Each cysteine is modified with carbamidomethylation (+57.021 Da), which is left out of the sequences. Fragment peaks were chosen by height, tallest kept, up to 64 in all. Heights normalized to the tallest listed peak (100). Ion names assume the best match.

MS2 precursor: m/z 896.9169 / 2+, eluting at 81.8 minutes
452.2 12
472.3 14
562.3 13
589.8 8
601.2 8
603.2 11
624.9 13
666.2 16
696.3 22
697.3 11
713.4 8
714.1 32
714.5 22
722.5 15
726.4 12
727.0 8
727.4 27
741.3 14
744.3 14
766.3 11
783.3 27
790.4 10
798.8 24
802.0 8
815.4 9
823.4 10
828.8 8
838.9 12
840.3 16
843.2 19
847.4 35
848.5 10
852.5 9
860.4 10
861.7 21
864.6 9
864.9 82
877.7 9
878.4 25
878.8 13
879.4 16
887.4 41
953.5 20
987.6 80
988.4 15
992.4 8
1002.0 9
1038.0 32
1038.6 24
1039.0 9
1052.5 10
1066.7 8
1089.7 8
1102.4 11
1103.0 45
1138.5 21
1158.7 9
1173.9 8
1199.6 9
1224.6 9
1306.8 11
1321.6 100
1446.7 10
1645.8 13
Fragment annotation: {"y11": 1321.6, "y14 2+": 847.4, "y5": 727.4, "y13 2+": 798.8, "y7 or b9": 953.5, "y6 or b8": 840.3, "b4": 472.3, "b7": 741.3, "y3": 452.2, "y8": 1052.5, "b8-NH3 or y6-NH3": 823.4, "y10": 1224.6, "b10": 1066.7}
Suggested sequence: VPM(ox)QPGDVLLCDNYR
How sure: secure
Other candidates: none found
Elemental formula: C76H121N21O25S2
Calculated monoisotopic mass: 1791.8284 Da
Precursor mass error: -5.1 ppm
Cleavages seen: 7 of 14
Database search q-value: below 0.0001
Source protein: TauD/TfdA-like domain-containing protein (AB1Y20_019247, A0AB34JVA2)
Organism: Prymnesium parvum
Measured neutral mass: 1791.819 Da

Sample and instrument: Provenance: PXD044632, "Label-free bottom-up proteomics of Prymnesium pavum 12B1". In terms of species, the sample is from Prymnesium parvum. Enzyme: trypsin. Instrument and fragmentation method: Orbitrap Fusion, CID. Fragments were measured at unit resolution, so match them within 0.5 m/z.